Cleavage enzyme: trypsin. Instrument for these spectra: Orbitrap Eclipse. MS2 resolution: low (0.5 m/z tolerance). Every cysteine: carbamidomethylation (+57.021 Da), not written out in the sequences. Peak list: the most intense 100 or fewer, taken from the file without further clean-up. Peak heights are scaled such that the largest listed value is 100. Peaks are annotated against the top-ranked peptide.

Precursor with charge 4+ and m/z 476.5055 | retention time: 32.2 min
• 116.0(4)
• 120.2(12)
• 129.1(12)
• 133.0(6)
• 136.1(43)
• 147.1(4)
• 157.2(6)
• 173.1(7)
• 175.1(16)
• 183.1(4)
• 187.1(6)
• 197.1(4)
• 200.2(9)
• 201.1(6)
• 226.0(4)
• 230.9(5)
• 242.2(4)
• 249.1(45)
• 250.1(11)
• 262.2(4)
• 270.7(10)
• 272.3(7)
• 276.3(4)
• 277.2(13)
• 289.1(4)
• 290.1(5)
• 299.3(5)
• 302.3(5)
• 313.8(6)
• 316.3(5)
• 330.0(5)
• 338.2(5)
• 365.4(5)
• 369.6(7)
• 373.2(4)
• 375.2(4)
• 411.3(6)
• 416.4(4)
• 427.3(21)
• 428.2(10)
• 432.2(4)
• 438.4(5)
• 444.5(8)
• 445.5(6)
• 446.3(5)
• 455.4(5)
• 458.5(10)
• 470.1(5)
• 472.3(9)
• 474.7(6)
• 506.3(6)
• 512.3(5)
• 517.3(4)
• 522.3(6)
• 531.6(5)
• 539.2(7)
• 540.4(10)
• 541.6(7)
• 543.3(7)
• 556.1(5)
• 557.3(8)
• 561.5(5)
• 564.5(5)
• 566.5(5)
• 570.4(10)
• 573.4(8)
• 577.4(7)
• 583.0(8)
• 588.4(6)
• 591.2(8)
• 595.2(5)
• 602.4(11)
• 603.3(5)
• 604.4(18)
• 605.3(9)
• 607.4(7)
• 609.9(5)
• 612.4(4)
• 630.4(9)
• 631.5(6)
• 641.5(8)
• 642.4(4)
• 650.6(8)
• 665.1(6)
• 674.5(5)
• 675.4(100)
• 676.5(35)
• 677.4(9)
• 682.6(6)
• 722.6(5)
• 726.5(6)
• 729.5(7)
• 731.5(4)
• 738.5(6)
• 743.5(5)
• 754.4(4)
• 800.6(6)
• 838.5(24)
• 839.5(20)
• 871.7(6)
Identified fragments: 129.1 = a1; 175.1 = y1; 200.2 = a2; 270.7 = b5^2; 299.3 = b3; 416.4 = y3; 427.3 = b4; 472.3 = precursor-H2O^4; 540.4 = b5; 583.0 = y17^3; 602.4 = y12^2; 630.4 = y5; 729.5 = y6; 800.6 = y7; 838.5 = y16^2; 871.7 = y8
Possible sequences:
1) RAAQLCGAGM(+15.99)AAVVDKIR: confident, 99%
Modified residues: oxidation on M10
Mass error: +0.1 ppm
Matched intensity: 19%
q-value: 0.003
Order not fixed by the main ion series: G7-M10, V14-D15, K16-I17